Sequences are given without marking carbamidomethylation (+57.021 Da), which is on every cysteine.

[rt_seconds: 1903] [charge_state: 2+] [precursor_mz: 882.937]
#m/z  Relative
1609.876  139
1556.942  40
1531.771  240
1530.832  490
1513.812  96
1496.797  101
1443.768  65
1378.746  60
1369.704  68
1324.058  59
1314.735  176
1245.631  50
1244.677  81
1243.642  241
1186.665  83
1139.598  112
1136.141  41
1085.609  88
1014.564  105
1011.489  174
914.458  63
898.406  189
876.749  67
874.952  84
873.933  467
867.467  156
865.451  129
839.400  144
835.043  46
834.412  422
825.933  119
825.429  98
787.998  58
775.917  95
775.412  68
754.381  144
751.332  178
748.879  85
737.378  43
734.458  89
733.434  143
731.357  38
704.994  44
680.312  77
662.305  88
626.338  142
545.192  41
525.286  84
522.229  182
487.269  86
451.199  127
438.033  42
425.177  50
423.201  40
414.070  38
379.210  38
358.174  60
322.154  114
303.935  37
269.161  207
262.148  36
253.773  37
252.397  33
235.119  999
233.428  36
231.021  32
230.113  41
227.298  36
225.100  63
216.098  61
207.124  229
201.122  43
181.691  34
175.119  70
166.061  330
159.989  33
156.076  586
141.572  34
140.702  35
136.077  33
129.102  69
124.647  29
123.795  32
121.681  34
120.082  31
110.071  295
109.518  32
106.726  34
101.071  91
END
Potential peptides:
#1 PHSEAGTAFIQTQQLH, 99%
PTMs: none
Chemical formula: C77H117N23O25
Calculated mass: 1763.8591 Da
Share of listed intensity explained: 51%
Protein: Pyruvate kinase PKM (PKM, P14618)
Organism: Homo sapiens
Matched peaks: 156.076 [y1]; 269.161 [y2]; 525.286 [y4]; 754.381 [y6]; 867.467 [y7]; 1243.642 [y11]; 834.412 [y15²⁺]; 235.119 [b2]; 322.154 [b3]; 451.199 [b4]; 522.229 [b5]; 680.312 [b7]; 751.332 [b8]; 898.406 [b9]; 1011.489 [b10]; 379.210 [y3-H2O]; 207.124 [a2]; 423.201 [a4]; 873.933 [parent-H2O²⁺]; 225.100 [int. HS]; 230.113 [int. QT]; 358.174 [int. QTQ]; 425.177 [int. HSEA]; 101.071 [imm. Q]; 110.071 [imm. H]; 120.082 [imm. F]

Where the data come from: This one is from Homo sapiens. The fragmentation method was HCD.